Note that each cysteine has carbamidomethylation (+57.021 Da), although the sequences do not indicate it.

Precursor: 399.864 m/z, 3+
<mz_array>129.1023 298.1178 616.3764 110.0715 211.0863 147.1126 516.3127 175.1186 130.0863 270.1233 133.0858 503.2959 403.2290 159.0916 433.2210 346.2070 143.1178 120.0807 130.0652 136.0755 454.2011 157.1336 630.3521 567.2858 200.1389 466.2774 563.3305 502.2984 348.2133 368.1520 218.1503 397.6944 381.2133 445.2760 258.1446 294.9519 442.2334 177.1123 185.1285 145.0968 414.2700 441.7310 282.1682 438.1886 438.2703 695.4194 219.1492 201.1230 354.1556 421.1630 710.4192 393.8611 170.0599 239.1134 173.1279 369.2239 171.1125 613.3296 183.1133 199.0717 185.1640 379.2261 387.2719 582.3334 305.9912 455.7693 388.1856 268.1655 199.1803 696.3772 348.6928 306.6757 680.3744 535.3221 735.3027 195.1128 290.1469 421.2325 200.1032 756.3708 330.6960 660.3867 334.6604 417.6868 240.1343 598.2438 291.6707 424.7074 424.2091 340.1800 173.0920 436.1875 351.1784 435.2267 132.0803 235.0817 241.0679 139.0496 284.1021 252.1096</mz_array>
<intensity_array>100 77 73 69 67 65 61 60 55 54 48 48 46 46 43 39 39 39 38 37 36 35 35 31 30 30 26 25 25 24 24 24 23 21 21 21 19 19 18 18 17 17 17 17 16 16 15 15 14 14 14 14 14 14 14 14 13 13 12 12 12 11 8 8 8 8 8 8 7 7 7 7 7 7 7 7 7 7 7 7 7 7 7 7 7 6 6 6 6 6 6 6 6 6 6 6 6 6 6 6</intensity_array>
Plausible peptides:
1. (+42.01)-SWWNHVAQK	98%
PTMs: acetylation on the N-terminus; Monoisotopic mass: 1196.5727 Da; Intensity explained: 31%; Bonds covered: 6 of 8; From protein: Fatty acid desaturase 3 (FADS3, Q9Y5Q0); Taxon: Homo sapiens; Order taken from the database: S1-W2, A7-Q8
Interpreted peaks: imm H at 110.0715, y1-H2O at 129.1023, y1-NH3 at 130.0863, y1 at 147.1126, imm W at 159.0916, y2-NH3 at 258.1446, y5++ at 291.6707, b2-H2O at 298.1178, y6-NH3++ at 340.1800, y3 at 346.2070, y6++ at 348.6928, NHV internal at 351.1784, b5-H2O++ at 368.1520, precursor-H2O+++ at 393.8611, b6-H2O++ at 417.6868, y7-NH3++ at 433.2210, WNH internal at 438.1886, y7++ at 441.7310, y4 at 445.2760, y5 at 582.3334, b4-H2O at 598.2438, y6 at 696.3772, b5-H2O at 735.3027

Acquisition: Source organism: Homo sapiens. Protease for the digest: trypsin. Spectra were acquired by HCD fragmentation.